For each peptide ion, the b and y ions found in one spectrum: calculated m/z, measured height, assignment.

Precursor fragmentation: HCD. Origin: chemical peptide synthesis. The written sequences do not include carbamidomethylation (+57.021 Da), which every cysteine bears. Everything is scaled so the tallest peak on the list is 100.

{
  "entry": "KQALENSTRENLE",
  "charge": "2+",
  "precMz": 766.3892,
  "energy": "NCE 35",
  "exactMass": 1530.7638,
  "peakList": [[148.060, 7, "y1+"], [257.161, 23, "b2+"], [261.145, 6, "y2+"], [328.198, 20, "b3+"], [441.282, 11, "b4+"], [514.778, 2, "b9++"], [570.325, 8, "b5+"], [579.299, 3, "b10++"], [636.321, 25, "b11++"], [660.331, 8, "y5+"], [692.863, 13, "b12++"], [761.379, 14, "y6+"], [771.400, 3, "b7+"], [848.411, 27, "y7+"], [962.454, 61, "y8+"], [1028.548, 2, "b9+"], [1091.496, 69, "y9+"], [1157.591, 3, "b10+"], [1204.580, 51, "y10+"], [1271.634, 3, "b11+"], [1275.618, 100, "y11+"], [1403.676, 25, "y12+"]]
}

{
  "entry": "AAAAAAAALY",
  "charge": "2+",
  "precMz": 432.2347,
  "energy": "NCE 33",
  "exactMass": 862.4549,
  "peakList": [[143.081, 16, "b2+"], [182.081, 100, "y1+"], [214.119, 31, "b3+"], [285.156, 48, "b4+"], [295.165, 15, "y2+"], [356.193, 48, "b5+"], [427.230, 67, "b6+"], [498.267, 58, "b7+"], [569.304, 11, "b8+"]]
}

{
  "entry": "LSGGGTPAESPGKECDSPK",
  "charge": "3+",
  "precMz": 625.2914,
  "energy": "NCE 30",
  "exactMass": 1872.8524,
  "peakList": [[201.123, 33, "b2+"], [244.166, 6, "y2+"], [331.198, 13, "y3+"], [509.237, 8, "y9++"], [552.753, 8, "y10++"], [701.319, 100, "y13++"], [751.843, 7, "y14++"], [780.354, 11, "y15++"], [808.865, 18, "y16++"], [837.375, 98, "y17++"], [880.891, 87, "y18++"], [1017.467, 21, "y9+"], [1104.499, 12, "y10+"], [1233.542, 5, "y11+"], [1401.631, 13, "y13+"]]
}

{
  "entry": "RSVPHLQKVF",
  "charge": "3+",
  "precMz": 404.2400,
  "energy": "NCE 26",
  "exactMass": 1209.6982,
  "peakList": [[166.086, 83, "y1+"], [265.155, 10, "y2+"], [289.164, 71, "b5++"], [317.700, 5, "y5++"], [343.209, 64, "b3+"], [345.706, 17, "b6++"], [393.250, 10, "y3+"], [409.735, 49, "b7++"], [434.756, 5, "y7++"], [440.262, 29, "b4+"], [473.783, 100, "b8++"], [521.308, 13, "y4+"], [523.317, 88, "b9++"], [577.320, 28, "b5+"], [634.392, 23, "y5+"], [690.405, 16, "b6+"], [771.451, 5, "y6+"], [818.463, 9, "b7+"]]
}

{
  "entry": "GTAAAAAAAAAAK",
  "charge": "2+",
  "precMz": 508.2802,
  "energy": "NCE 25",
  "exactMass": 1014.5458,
  "peakList": [[147.113, 4, "y1+"], [159.076, 12, "b2+"], [218.150, 5, "y2+"], [230.114, 23, "b3+"], [287.171, 1, "y7++"], [289.187, 6, "y3+"], [301.151, 35, "b4+"], [322.690, 1, "y8++"], [358.208, 4, "y9++"], [360.224, 9, "y4+"], [372.188, 27, "b5+"], [393.727, 3, "y10++"], [429.246, 9, "y11++"], [431.261, 15, "y5+"], [443.225, 14, "b6+"], [479.769, 1, "y12++"], [502.298, 36, "y6+"], [514.262, 8, "b7+"], [573.336, 66, "y7+"], [585.299, 4, "b8+"], [644.373, 100, "y8+"], [656.336, 3, "b9+"], [715.410, 88, "y9+"], [727.373, 2, "b10+"], [786.447, 36, "y10+"], [798.410, 1, "b11+"], [857.484, 17, "y11+"], [869.448, 1, "b12+"]]
}

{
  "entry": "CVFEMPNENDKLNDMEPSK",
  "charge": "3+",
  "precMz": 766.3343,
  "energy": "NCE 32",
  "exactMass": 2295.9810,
  "peakList": [[147.113, 29, "y1+"], [234.145, 10, "y2+"], [260.106, 87, "b2+"], [331.198, 100, "y3+"], [407.175, 22, "b3+"], [460.240, 9, "y4+"], [591.281, 26, "y5+"], [815.872, 95, "y14++"], [820.351, 18, "y7+"], [881.393, 31, "y15++"], [933.435, 7, "y8+"], [945.914, 8, "y16++"], [1019.448, 49, "y17++"], [1061.530, 8, "y9+"], [1290.599, 7, "y11+"]]
}

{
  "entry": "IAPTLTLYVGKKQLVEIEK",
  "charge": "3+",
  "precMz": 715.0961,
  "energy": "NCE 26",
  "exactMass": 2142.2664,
  "peakList": [[147.113, 8, "y1+"], [185.128, 37, "b2+"], [276.155, 4, "y2+"], [282.181, 2, "b3+"], [383.229, 2, "b4+"], [389.239, 4, "y3+"], [493.798, 3, "y8++"], [518.282, 3, "y4+"], [557.845, 1, "y9++"], [586.356, 7, "y10++"], [617.350, 4, "y5+"], [635.890, 4, "y11++"], [717.422, 17, "y12++"], [730.435, 2, "y6+"], [773.964, 9, "y13++"], [824.488, 29, "y14++"], [858.493, 6, "y7+"], [881.030, 32, "y15++"], [931.554, 26, "y16++"], [980.080, 100, "y17++"], [986.588, 2, "y8+"], [1015.598, 11, "y18++"], [1171.704, 3, "y10+"], [1270.773, 1, "y11+"]]
}

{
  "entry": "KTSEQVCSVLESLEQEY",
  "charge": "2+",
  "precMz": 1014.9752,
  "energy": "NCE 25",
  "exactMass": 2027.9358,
  "peakList": [[182.081, 19, "y1+"], [230.150, 3, "b2+"], [311.124, 17, "y2+"], [317.182, 3, "b3+"], [439.182, 54, "y3+"], [446.225, 8, "b4+"], [510.245, 2, "b9++"], [566.787, 6, "b10++"], [568.225, 23, "y4+"], [574.283, 13, "b5+"], [631.308, 9, "b11++"], [673.352, 49, "b6+"], [674.824, 19, "b12++"], [681.309, 12, "y5+"], [731.366, 9, "b13++"], [768.341, 28, "y6+"], [795.888, 32, "b14++"], [833.382, 33, "b7+"], [859.917, 32, "b15++"], [897.384, 20, "y7+"], [920.414, 14, "b8+"], [924.438, 100, "b16++"], [1010.468, 30, "y8+"], [1019.483, 74, "b9+"], [1109.536, 4, "y9+"], [1132.567, 46, "b10+"], [1196.568, 3, "y10+"], [1261.609, 47, "b11+"], [1348.641, 10, "b12+"], [1356.599, 4, "y11+"], [1461.725, 9, "b13+"], [1590.768, 2, "b14+"]]
}